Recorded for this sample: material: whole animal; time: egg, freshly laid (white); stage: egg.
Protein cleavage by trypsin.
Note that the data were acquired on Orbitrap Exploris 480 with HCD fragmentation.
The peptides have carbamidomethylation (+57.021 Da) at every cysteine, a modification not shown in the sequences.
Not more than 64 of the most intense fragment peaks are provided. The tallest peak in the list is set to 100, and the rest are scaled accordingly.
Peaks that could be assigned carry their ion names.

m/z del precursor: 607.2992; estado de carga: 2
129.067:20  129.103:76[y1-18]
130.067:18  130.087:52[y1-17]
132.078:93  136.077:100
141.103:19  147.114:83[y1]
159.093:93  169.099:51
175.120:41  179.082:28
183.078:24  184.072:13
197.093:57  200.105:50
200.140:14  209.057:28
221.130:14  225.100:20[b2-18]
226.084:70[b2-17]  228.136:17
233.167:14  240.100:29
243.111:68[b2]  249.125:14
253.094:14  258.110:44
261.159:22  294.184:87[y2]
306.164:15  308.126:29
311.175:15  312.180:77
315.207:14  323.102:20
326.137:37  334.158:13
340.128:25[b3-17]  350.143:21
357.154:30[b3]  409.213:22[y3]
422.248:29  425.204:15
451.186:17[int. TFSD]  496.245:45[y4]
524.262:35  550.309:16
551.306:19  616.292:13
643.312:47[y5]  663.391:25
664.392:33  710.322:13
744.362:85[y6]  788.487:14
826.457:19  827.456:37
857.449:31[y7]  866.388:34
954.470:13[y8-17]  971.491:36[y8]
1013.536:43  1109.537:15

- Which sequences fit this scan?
    NQNITFSDFK - secure, 99%

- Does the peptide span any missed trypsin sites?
  Zero.

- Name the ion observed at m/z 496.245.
  The ion y4 gives the peak at m/z 496.245; it corresponds to the last 4 residues (SDFK), charge 1+.